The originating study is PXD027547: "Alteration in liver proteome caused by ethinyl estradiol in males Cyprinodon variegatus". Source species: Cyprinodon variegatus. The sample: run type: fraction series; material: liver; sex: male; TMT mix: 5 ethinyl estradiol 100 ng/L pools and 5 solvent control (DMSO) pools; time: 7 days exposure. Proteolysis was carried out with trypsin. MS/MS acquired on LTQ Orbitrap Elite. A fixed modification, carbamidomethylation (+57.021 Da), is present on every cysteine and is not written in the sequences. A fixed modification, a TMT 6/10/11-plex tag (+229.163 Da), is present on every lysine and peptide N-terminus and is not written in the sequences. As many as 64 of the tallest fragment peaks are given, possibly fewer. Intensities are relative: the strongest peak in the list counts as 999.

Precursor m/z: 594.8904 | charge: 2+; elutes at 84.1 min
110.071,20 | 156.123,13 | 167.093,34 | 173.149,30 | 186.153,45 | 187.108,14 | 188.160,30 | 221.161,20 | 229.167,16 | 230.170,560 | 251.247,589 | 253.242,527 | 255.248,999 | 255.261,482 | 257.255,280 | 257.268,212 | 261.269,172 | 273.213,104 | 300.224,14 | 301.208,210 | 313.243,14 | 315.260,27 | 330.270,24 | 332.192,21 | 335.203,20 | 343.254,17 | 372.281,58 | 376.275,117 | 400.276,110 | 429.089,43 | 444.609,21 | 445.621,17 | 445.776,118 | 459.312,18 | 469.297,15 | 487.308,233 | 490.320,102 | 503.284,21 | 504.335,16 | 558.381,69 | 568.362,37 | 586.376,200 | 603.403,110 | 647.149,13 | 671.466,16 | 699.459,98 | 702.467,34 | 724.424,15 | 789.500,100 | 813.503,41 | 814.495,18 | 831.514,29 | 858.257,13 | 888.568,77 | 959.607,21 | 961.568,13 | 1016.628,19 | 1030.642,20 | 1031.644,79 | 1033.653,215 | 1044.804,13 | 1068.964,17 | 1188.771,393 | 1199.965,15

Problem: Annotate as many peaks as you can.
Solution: tag ion 230.170 | p 1188.771 | b3 487.308 | b1 301.208 | b4 586.376 | y1 376.275 | b2 400.276 | y3 603.403 | a1 273.213 | y2 490.320 | y5 789.500 | b5 699.459 | y6 888.568 | a4 558.381 | a2 372.281 | b6 813.503 | b4-H2O 568.362 | y4 702.467 | a3 459.312 | a5 671.466 | b3-H2O 469.297

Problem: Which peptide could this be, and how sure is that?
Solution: AVSVINK [very strong, 99%]

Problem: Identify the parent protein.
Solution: Arylsulfatase B (A0A3Q2CYZ2), residues 206 to 212.